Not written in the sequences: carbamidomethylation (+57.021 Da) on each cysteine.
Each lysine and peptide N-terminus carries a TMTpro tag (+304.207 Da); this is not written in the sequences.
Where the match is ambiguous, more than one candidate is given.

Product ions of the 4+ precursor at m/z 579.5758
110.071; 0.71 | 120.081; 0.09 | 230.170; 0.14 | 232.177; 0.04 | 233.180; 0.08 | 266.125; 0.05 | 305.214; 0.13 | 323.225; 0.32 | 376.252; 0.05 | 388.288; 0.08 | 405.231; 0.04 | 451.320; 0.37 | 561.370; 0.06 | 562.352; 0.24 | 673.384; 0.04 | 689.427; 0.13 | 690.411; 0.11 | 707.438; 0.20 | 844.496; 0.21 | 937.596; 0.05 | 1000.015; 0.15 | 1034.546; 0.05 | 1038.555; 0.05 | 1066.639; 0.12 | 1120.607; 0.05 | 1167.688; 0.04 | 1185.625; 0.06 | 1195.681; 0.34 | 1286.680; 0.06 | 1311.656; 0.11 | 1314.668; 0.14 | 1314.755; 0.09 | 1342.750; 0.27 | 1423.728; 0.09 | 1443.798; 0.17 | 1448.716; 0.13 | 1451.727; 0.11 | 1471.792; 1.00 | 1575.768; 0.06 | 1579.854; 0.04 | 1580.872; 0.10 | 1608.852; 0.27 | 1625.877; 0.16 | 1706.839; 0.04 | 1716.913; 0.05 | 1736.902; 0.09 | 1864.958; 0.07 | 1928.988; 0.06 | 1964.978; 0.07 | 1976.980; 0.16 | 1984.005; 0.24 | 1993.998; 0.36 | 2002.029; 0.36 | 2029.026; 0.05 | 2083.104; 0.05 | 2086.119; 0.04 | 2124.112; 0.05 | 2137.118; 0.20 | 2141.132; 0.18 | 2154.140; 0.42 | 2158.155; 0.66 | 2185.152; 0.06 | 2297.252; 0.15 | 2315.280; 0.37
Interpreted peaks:
451.32	y1 +K
707.44	y3 +QQ
844.50	y4 +H
1120.61	y6 +FE
376.25	b1 +A
937.60	b3 +EK
1066.64	b4 +E
1195.68	b5 +E
1342.75	b6 +F
1471.79	b7 +E
1608.85	b8 +H
1736.90	b9 +Q
1864.96	b10 +Q
561.37	y2-H2O
562.35	y2-NH3
689.43	y3-H2O
690.41	y3-NH3
1167.69	a5
1314.76	a6
1443.80	a7
2315.28	parent
266.13	internal HQ
110.07	Imm-H
120.08	Imm-F
305.21	cleaved tag
Potential peptides:
  AEKEEFEHQQK, 99%
Monoisotopic mass: 2314.2739 Da | Cleavages seen: 9 of 10 | Precursor neutral mass: 2314.274 Da

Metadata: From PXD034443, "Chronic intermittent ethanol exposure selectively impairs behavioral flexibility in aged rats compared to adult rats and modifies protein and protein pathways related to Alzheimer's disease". Source organism: Rattus norvegicus. The sample: material: hippocampus; time: aged (70 weeks old at start); tmt mix: ethanol gavage and water gavage rats; fraction: 20. The peptides result from digestion with trypsin. Analysis was carried out on Q Exactive HF.